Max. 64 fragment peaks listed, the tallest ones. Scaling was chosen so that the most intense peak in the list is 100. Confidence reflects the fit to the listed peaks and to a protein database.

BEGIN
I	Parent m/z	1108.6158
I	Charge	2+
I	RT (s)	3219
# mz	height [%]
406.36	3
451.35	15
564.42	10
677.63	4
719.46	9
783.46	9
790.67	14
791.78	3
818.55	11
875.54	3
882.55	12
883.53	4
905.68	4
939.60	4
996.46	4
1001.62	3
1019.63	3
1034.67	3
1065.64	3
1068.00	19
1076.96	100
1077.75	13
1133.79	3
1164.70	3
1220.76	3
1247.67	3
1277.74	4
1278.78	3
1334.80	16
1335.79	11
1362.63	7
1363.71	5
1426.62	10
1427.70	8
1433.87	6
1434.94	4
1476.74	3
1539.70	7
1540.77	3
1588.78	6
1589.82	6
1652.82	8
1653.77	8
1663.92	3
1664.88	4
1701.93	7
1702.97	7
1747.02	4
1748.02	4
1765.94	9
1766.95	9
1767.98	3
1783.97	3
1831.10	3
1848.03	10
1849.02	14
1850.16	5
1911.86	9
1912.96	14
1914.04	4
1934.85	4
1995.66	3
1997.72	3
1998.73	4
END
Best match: [iTRAQ8plex]-TM[Oxidation]TEVGGSVEDLILK[iTRAQ8plex]
Confidence in the match: near certain
Mods: an iTRAQ 8-plex tag on the N-terminus, oxidation on M2 and an iTRAQ 8-plex tag on K15
Molecular formula: C82[13C]14H166N22[15N]2O32S
Calculated mass: 2215.2231 Da
Error: -2.7 ppm
Observed mass: 2215.217 Da
Ion assignments:
- b1, 406.36
- y1, 451.35
- y2, 564.42
- y3, 677.63
- b4, 783.46
- y4, 790.67
- y4 isotope, 791.78
- b5, 882.55
- b5 isotope, 883.53
- y5, 905.68
- b6, 939.60
- b7, 996.46
- y6, 1034.67
- b8-H2O, 1065.64
- y7, 1133.79
- b9-H2O, 1164.70
- y8, 1220.76
- y9, 1277.74
- y9 isotope, 1278.78
- y10, 1334.80
- y10 isotope, 1335.79
- b11, 1426.62
- b11 isotope, 1427.70
- y11, 1433.87
- y11 isotope, 1434.94
- b12, 1539.70
- b12 isotope, 1540.77
- b13, 1652.82
- b13 isotope, 1653.77
- y13, 1663.92
- b14, 1765.94
- b14 isotope, 1766.95

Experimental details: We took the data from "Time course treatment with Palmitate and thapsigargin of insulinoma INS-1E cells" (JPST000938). The sample originates from Rattus rattus. Recorded for this sample: material: INS-1E insulinoma cells; strain: INS-1E. For digestion, trypsin was used. Measured on LTQ Orbitrap Velos (CID). Fragment tolerance: 0.5 m/z.